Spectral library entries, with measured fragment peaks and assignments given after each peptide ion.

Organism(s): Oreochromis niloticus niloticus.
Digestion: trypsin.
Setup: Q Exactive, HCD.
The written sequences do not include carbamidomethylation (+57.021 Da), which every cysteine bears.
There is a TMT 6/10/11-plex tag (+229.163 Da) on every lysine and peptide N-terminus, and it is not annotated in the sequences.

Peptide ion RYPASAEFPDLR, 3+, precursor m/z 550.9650
101.0713[3] | 102.0552[11] immonium E | 104.0530[3] | 110.0714[46] | 112.0870[5] immonium R-NH3 | 115.0866[6] | 116.0707[6] | 120.0809[41] immonium F
136.0756[15] immonium Y | 141.1020[4] | 156.1130[6] | 158.0922[9] y1-NH3 | 159.0762[3] int. AS | 159.0913[5] | 175.1189[38] y1 | 185.0919[5] int. PD-CO
187.1075[4] | 188.1596[4] | 193.6391[5] b1++ | 213.0867[14] int. PD | 230.1699[32] tag ion | 235.1187[3] | 248.1805[47] | 261.1731[3]
271.1761[9] y2-NH3 | 284.1759[3] | 288.2028[100] y2 | 301.2070[4] | 340.7187[3] | 343.2540[5] | 344.2487[3] | 345.2176[5]
352.7202[3] | 360.1553[4] int. FPD | 369.2444[3] | 376.2754[13] | 380.2227[4] | 388.2572[5] | 388.7345[3] | 402.2551[5]
402.7313[5] b5++ | 424.2524[7] | 438.2498[4] b6++ | 452.7789[4] | 463.3081[5] | 466.7768[12] | 483.2568[3] y4-NH3 | 488.7740[13]
500.2825[6] y4 | 502.7717[25] b7++ | 515.3027[6] | 532.3074[12] b2-NH3 | 562.3077[5] | 576.3054[8] b8++ | 613.3867[4] | 647.3496[4] y5
682.3456[20] b10++ | 687.3643[3] | 700.3987[3] b4-NH3 | 976.5438[4] a7 | 987.5097[3] b7-NH3 | 1004.5356[9] b7 | 1123.6101[3] | 1205.5590[3]
Confidence in the match: 99%

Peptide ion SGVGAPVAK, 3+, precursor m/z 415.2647
101.0716[2] | 102.0555[17] | 110.0717[9] | 114.1031[6] | 116.0712[9] | 120.0812[24] | 136.0761[6] | 141.1028[2]
143.0817[8] | 158.0930[5] | 161.0926[9] | 169.1340[47] int. PV-CO | 171.0768[7] | 175.1194[16] | 176.1601[2] | 189.0874[2]
197.1289[15] int. PV | 202.0825[3] | 213.0878[4] | 215.1028[2] | 215.1395[2] | 230.1705[41] tag ion | 231.0983[3] | 248.1815[5]
271.1768[2] | 271.6799[2] | 288.2039[6] | 298.1511[2] | 300.1196[2] | 300.1894[2] | 315.1782[7] | 317.2026[4] b1
322.2210[11] y4++ | 329.1947[2] | 330.2702[2] | 331.2184[7] | 344.9769[10] | 359.2133[10] | 374.2244[15] b2 | 376.2767[51] y1
400.2310[11] | 401.2873[8] | 402.2578[4] | 430.2866[2] y2-NH3 | 445.2984[13] a3 | 446.3093[5] | 447.3139[100] y2 | 472.2973[2]
473.2934[19] b3 | 473.3283[3] | 501.3236[3] | 513.3149[6] | 514.3706[8] | 524.7856[2] | 529.3128[3] | 530.3152[68] b4
530.3527[3] | 546.3829[35] y3 | 556.3669[2] | 573.3576[39] a5 | 587.3254[8] | 600.3510[2] | 601.3521[61] b5 | 643.4372[12] y4
Confidence in the match: 99%

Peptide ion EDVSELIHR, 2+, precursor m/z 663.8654
101.0715[19] | 102.0555[25] immonium E | 110.0717[72] immonium H | 112.1125[12] | 136.0759[16] | 158.0929[11] y1-NH3 | 169.1337[14] | 175.1193[55] y1
188.1600[9] | 197.1291[15] | 213.0871[8] | 216.0979[7] | 230.1705[100] tag ion | 243.1343[8] | 248.1812[14] | 252.1459[7]
272.1927[9] | 295.1525[12] y2-NH3 | 312.1558[16] | 327.1302[7] | 331.2181[11] a1 | 351.1879[8] | 359.2129[19] b1 | 376.2764[82]
390.6947[8] | 426.1980[11] | 433.2974[17] | 455.7527[10] | 469.7484[14] | 474.2412[20] b2 | 477.3245[36] | 487.2746[12]
489.3607[19] | 490.3204[44] | 497.2374[9] | 561.3093[7] | 579.2990[8] | 595.2364[12] | 608.3655[25] | 612.2641[15]
617.4205[15] | 618.3298[9] | 618.3781[13] | 631.3073[10] | 631.8792[8] | 650.3351[9] | 654.8606[10] precursor-H2O++ | 701.3710[9]
716.4900[13] | 719.3752[13] | 737.4089[19] | 779.3788[34] | 789.3834[17] b5 | 790.4072[9] | 801.4313[11] | 831.5187[12]
853.4872[7] y7 | 892.4635[17] | 902.4683[23] b6 | 905.4420[14] | 963.5027[13] | 1015.5548[13] b7 | 1169.5951[14] | 1171.6036[16]
Confidence in the match: 99%

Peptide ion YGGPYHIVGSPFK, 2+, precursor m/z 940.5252
110.0715[20] immonium H | 120.0808[6] immonium F | 136.0757[14] immonium Y | 173.1493[6] | 175.1190[20] | 175.1562[13] | 184.0972[4] | 186.1526[5]
188.1596[12] | 230.1700[100] tag ion | 244.1653[17] | 247.1283[6] | 248.1808[21] | 251.1506[4] | 255.1087[5] | 316.2183[5]
344.1812[35] | 344.2130[13] | 358.2274[4] | 365.2367[5] a1 | 376.2749[26] y1 | 393.2329[15] b1 | 450.2545[14] b2 | 453.2318[4]
491.2811[4] | 507.2760[18] b3 | 512.2244[5] | 518.2703[7] | 549.2867[15] | 578.3136[4] b9-H2O++ | 620.3962[34] y3 | 636.3574[11]
666.8577[5] | 707.4288[10] y4 | 714.8676[12] | 723.3840[12] | 737.3788[5] | 739.3959[12] a5 | 764.4521[21] y5 | 767.3932[21] b5
779.3912[4] | 863.5178[29] y6 | 876.4529[13] a6 | 904.4517[39] b6 | 937.2333[5] | 937.4872[11] | 976.5994[6] y7 | 989.5364[5] a7
990.8311[4] | 1017.5323[24] b7 | 1030.0485[4] | 1035.5261[7] | 1059.8789[4] | 1106.5607[15] | 1113.6643[5] y8 | 1116.6011[12] b8
1149.9226[4] | 1165.0071[4] | 1202.6074[4] | 1203.6100[5] | 1219.6316[4] | 1722.9086[14] | 1723.9025[18] | 1725.9069[5]
Confidence in the match: 99%

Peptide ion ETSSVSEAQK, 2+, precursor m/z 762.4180
105.6590[3] | 109.2319[4] | 110.0715[7] | 114.3379[3] | 138.0554[20] | 173.1504[5] | 175.1565[5] | 188.1602[5]
204.0868[5] | 204.1173[4] | 204.8106[4] | 230.1707[100] tag ion | 240.5305[4] | 248.1814[36] | 259.4990[4] | 264.9302[4]
305.8750[4] | 331.2189[9] a1 | 351.5245[5] | 359.2132[29] b1 | 376.2761[33] y1 | 391.0014[5] | 403.3268[4] | 412.2191[7]
432.2648[5] a2 | 453.6056[5] | 460.2628[6] b2 | 501.2865[7] | 504.3365[5] y2 | 553.3004[5] | 575.3732[18] y3 | 629.4243[4]
705.3972[6] a5 | 714.9316[4] | 721.9807[5] | 733.3973[7] b5 | 740.4171[8] | 753.4150[8] precursor-H2O++ | 791.4461[6] y5 | 836.2904[5]
949.4643[6] b7 | 1020.5019[5] b8 | 1064.5721[5] y8 | 1112.6090[5] | 1117.6783[6] | 1148.5614[5] b9 | 1165.6292[9] y9 | 1198.8943[5]
1279.4634[5] | 1294.6709[6] | 1366.7054[17] | 1367.6948[21] | 1368.7179[29] | 1471.3966[5] | 1500.1423[6]
Confidence in the match: 99%

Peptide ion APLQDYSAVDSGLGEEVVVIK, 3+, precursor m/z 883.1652
101.0712[14] immonium Q | 110.0714[10] | 120.0808[16] | 136.0756[45] immonium Y | 138.0549[5] | 143.1177[6] int. AV-CO | 159.0917[6] | 171.1127[7] int. AV
183.1128[6] | 187.0712[10] int. GE | 200.1395[5] | 228.1337[8] int. GLG | 230.1698[78] tag ion | 240.0980[6] | 242.0767[6] | 248.1803[22]
258.1084[5] | 270.1452[5] | 273.2124[8] a1 | 301.2069[18] b1 | 315.1298[11] | 326.1703[7] | 348.1190[6] | 376.2753[100] y1
377.1813[12] | 377.7182[8] | 395.1918[13] | 398.2595[8] b2 | 414.1975[5] | 447.3121[7] | 459.2499[8] | 473.3280[8]
489.3596[60] y2 | 490.3199[7] | 493.7605[22] | 502.7654[9] | 508.2756[7] | 511.3438[11] b3 | 529.2786[22] | 546.3802[6]
587.8184[11] | 588.4277[50] y3 | 595.3100[8] | 639.4022[17] b4 | 687.4965[58] y4 | 694.4077[10] | 754.4290[33] b5 | 775.4341[6]
786.5640[19] y5 | 823.4510[5] | 914.6239[6] | 917.4890[12] b6 | 986.5211[6] b7-H2O | 1004.5242[12] b7 | 1038.5378[12] | 1057.5643[7]
1075.5596[22] b8 | 1100.6887[10] | 1174.6295[18] b9 | 1238.6534[5] | 1239.6591[5] | 1289.6559[11] b10 | 1433.7089[11] b12 | 1610.9066[6]
Confidence in the match: 90%